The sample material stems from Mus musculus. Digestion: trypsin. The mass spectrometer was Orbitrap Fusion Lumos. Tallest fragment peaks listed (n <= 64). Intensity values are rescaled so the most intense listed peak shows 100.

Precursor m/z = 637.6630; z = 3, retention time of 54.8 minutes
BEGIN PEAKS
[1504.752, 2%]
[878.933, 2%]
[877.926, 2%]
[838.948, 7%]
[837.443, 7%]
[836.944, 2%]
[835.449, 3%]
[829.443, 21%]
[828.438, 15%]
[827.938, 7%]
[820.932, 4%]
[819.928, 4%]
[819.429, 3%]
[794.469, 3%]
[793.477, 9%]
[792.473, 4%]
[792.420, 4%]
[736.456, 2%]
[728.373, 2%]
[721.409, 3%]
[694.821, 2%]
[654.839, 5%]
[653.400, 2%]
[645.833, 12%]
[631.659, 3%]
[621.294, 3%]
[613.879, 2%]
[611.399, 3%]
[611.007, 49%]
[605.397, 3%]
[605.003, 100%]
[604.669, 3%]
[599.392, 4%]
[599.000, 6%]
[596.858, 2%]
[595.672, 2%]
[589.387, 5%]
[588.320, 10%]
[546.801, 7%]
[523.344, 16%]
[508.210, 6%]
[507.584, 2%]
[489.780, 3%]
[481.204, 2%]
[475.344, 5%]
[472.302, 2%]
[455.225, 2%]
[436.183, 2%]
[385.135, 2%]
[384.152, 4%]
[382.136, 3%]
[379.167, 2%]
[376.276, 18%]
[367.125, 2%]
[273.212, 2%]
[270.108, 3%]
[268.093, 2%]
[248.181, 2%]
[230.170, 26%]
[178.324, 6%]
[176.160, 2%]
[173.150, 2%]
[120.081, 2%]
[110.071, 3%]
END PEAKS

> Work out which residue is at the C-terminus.
Residue: lysine (K).

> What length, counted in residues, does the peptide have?
9 residues long.

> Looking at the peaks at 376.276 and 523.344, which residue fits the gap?
Between the peaks lies a gap of 147.068, matching phenylalanine (F), for which the residue mass is 147.068.

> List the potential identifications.
[TMT6plex]-C[Methylthio]EIK[TMT6plex]NT[Phospho]DFK[TMT6plex]
Probability correct: 99%
Competing matches: n/a

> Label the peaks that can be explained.
p-H3PO4³⁺ 605.003; whole tag 230.170; y1 376.276; y2 523.344; b7-H3PO4²⁺ 645.833; b6-H3PO4²⁺ 588.320; b5²⁺ 546.801; b2 508.210; y4-H3PO4 721.409; p-H2O³⁺ 631.659; b3 621.294; b4²⁺ 489.780; y5-H3PO4 835.449; y7-H3PO4²⁺ 653.400; immonium F 120.081; y6-H3PO4²⁺ 596.858; b1 379.167; b7²⁺ 694.821

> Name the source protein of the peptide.
Titin (Ttn, A2ASS6), residues 25461 to 25469.

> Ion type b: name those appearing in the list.
b1, b2, b3, b4, b5 and b7.